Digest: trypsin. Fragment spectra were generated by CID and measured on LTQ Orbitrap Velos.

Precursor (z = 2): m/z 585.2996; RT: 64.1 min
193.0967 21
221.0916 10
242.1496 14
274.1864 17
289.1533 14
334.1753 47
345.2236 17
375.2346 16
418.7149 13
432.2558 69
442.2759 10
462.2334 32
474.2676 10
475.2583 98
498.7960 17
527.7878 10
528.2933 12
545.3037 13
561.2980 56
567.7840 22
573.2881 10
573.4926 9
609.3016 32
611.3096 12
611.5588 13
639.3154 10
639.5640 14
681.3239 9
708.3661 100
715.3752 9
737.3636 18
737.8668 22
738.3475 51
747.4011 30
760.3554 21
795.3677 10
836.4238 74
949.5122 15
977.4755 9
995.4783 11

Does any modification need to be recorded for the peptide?
None.

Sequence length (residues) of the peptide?
10 residues long.

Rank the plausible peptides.
GYLQFEGTVR
Est. probability: 0.99

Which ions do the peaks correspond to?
{"274.1864": "y2", "375.2346": "y3", "432.2558": "y4", "561.2980": "y5", "708.3661": "y6", "836.4238": "y7", "418.7149": "y7²⁺", "949.5122": "y8", "475.2583": "y8²⁺", "221.0916": "b2", "334.1753": "b3", "462.2334": "b4", "609.3016": "b5", "738.3475": "b6", "795.3677": "b7", "995.4783": "b9", "977.4755": "b9-H2O", "193.0967": "a2", "242.1496": "internal LQ"}

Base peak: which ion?
It is y6 at m/z 708.3661: the last 6 residues (FEGTVR), charge 1+.

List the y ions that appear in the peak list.
y2, y3, y4, y5, y6, y7 and y8.

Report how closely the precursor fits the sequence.
That is an error of -2.6 ppm, since the calculated m/z is 585.3011.

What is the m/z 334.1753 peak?
m/z 334.1753: b3, the first 3 residues (GYL), charge 1+.